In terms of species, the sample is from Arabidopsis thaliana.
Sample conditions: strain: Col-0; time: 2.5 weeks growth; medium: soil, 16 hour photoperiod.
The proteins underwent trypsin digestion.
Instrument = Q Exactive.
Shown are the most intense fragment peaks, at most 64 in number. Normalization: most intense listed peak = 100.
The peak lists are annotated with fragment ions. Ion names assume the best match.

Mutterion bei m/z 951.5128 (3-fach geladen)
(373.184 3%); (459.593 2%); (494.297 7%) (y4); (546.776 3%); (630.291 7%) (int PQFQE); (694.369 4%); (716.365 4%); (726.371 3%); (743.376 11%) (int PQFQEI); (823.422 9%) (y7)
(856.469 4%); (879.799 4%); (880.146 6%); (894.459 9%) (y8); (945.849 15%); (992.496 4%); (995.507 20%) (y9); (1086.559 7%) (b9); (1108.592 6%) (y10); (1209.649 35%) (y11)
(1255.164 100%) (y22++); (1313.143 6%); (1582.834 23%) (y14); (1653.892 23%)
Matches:
* TNKPQFQEIIASTK[+57.0215]TLTAEAESFLK | moderate, 70%
* another sequence or form | very weak, 30%
Measured neutral mass: 2851.517 Da